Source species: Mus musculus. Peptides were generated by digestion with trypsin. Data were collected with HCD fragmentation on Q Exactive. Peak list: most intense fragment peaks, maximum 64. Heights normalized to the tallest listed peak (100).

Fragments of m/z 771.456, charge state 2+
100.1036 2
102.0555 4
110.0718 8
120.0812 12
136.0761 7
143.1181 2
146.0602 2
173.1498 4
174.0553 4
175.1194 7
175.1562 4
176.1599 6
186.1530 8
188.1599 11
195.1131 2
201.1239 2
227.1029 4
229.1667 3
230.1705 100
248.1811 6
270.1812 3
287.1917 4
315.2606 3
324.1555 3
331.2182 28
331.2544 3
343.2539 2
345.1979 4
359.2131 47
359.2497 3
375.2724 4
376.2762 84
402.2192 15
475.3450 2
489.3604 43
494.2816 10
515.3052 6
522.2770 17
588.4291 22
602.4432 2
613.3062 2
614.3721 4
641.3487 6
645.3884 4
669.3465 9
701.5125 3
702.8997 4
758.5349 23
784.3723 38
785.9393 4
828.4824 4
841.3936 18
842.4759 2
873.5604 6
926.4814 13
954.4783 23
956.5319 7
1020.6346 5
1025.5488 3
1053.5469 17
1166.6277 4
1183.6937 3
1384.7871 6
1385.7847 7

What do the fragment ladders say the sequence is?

The precursor at m/z 771.456 with charge 2+ has a neutral mass of 1540.897 Da.

Reading from the C-terminal end, the y series starts at water plus a proton (19.018):
y1 376.2762: +357.2584 = K(+229.16)
y2 489.3604: +113.0842 = L/I
y3 588.4291: +99.0687 = V
y4 701.5125: +113.0834 = L/I
y5 758.5349: +57.0224 = G
y6 873.5604: +115.0255 = D
y7 1020.6346: +147.0742 = F
y8 1183.6937: +163.0591 = Y
The whole peptide (MH+) lies 358.21 above the last y ion, matching E with the terminal +229.16

b ions in order from the N-terminus, measured from a proton (1.007):
b1 359.2131: +358.2058 = E with the terminal +229.16
b2 522.2770: +163.0639 = Y
b3 669.3465: +147.0695 = F
b4 784.3723: +115.0258 = D
b5 841.3936: +57.0213 = G
b6 954.4783: +113.0847 = L/I
b7 1053.5469: +99.0686 = V
b8 1166.6277: +113.0808 = L/I
Last b -> MH+ - H2O (whole peptide): 357.27 = K(+229.16)

The peptide assignment is (tmt)-EYFDGLVIK(tmt), for which the calculated mass is 1540.891 Da. Telling L from I takes more than these masses.

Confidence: 0.99
Marked peaks: 376.2762 y1, 489.3604 y2, 588.4291 y3, 701.5125 y4, 758.5349 y5, 873.5604 y6, 1020.6346 y7, 1183.6937 y8, 359.2131 b1, 522.2770 b2, 669.3465 b3, 784.3723 b4, 841.3936 b5, 954.4783 b6, 1053.5469 b7, 1166.6277 b8, 359.2497 y1-NH3, 331.2182 a1, 494.2816 a2, 641.3487 a3, 926.4814 a6, 1025.5488 a7, 270.1812 int GLV, 102.0555 imm. E, 120.0812 imm. F, 136.0761 imm. Y, 230.1705 tag ion